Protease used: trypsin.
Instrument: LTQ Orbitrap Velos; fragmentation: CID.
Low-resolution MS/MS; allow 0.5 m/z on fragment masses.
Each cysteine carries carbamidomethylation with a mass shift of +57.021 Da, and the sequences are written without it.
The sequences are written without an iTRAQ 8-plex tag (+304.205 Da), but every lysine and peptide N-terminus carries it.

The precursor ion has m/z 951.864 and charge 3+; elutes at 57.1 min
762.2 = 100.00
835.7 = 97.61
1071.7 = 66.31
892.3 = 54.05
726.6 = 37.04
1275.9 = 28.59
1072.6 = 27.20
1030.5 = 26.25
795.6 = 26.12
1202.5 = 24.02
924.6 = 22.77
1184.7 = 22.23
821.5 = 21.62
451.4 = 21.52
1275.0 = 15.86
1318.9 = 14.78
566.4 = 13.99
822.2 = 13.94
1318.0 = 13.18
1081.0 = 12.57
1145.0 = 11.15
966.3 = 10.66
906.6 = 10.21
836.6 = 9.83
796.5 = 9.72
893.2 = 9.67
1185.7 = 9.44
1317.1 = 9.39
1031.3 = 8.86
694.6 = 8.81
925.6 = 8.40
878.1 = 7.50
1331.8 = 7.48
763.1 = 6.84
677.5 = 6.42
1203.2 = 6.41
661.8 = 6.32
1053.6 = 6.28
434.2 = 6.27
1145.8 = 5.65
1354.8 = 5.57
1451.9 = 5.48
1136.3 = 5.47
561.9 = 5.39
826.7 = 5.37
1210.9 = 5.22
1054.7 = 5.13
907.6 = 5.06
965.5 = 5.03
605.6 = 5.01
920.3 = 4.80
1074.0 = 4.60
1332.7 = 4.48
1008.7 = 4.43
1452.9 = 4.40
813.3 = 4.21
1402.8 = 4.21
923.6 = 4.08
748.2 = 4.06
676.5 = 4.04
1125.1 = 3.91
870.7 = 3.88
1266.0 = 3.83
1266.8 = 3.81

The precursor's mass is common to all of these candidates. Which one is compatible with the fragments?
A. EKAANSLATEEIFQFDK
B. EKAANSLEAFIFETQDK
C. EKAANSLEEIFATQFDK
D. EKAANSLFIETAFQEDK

Select B (EKAANSLEAFIFETQDK). Counting the matched b and y ions gives 12 for A, 26 for B, 14 for C and 12 for D.

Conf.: 0.99
Ion assignments: 434.2: b1, 451.4: y1, 561.9: b5++, 566.4: y2, 605.6: b6++, 676.5: y3-H2O, 677.5: y3-NH3, 694.6: y3, 726.6: b8++, 762.2: b9++, 795.6: y4, 796.5: y4 13C, 835.7: b10++, 892.3: b11++, 906.6: y5-H2O, 923.6: y13++, 924.6: y5, 925.6: y5 13C, 1008.7: b4, 1030.5: b13++, 1053.6: y6-H2O, 1054.7: y6-H2O 13C, 1071.7: y6, 1072.6: y6 13C, 1081.0: b14++, 1145.0: b15++, 1184.7: y7, 1185.7: y7 13C, 1202.5: b16++, 1210.9: y16++, 1331.8: y8, 1332.7: y8 13C, 1402.8: y9, 1451.9: b8, 1452.9: b8 13C